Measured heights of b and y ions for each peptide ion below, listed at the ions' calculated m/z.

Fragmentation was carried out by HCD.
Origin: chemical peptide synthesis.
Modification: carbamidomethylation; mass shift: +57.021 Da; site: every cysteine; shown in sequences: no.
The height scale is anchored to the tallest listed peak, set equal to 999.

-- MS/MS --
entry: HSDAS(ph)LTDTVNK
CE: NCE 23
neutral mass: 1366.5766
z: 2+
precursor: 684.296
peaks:
147.113 <390> <y1> / 225.098 <829> <b2> / 261.156 <999> <y2> / 340.125 <460> <b3> / 360.224 <150> <y3> / 411.162 <360> <b4> / 461.272 <919> <y4> / 504.687 <130> <b9 2+>
576.299 <220> <y5> / 677.346 <519> <y6> / 790.430 <260> <y7> / 907.319 <569> <b8> / 1008.367 <200> <b9> / 1028.466 <210> <y9> / 1107.435 <390> <b10> / 1143.493 <619> <y10>
1221.478 <180> <b11> / 1230.525 <440> <y11>

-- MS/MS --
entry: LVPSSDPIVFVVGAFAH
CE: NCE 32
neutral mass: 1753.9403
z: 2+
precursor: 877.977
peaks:
156.077 <999> <y1> / 213.160 <210> <b2> / 227.114 <430> <y2> / 310.213 <230> <b3> / 374.182 <220> <y3> / 397.245 <10> <b4> / 445.219 <80> <y4> / 502.241 <320> <y5>
578.829 <40> <y11 2+> / 599.304 <20> <b6> / 601.309 <210> <y6> / 696.356 <110> <b7> / 700.378 <120> <y7> / 771.901 <140> <y15 2+> / 847.446 <220> <y8> / 946.515 <130> <y9>
1059.599 <30> <y10> / 1156.651 <70> <y11>

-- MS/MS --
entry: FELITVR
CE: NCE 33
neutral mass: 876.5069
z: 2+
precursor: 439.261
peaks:
175.119 <210> <y1> / 274.187 <40> <y2> / 277.118 <400> <b2> / 375.235 <250> <y3> / 390.202 <40> <b3> / 488.319 <390> <y4> / 601.403 <999> <y5> / 730.446 <300> <y6>

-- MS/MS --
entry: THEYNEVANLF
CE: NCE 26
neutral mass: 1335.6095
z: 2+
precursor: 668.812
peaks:
166.086 <270> <y1> / 239.114 <70> <b2> / 279.170 <280> <y2> / 368.156 <60> <b3> / 387.656 <100> <b6 2+> / 393.213 <40> <y3> / 437.190 <250> <b7 2+> / 464.250 <20> <y4>
472.709 <230> <b8 2+> / 529.731 <160> <b9 2+> / 531.220 <50> <b4> / 586.273 <559> <b10 2+> / 645.263 <70> <b5> / 774.305 <470> <b6> / 873.374 <589> <b7> / 944.411 <480> <b8>
1058.454 <999> <b9> / 1171.538 <160> <b10>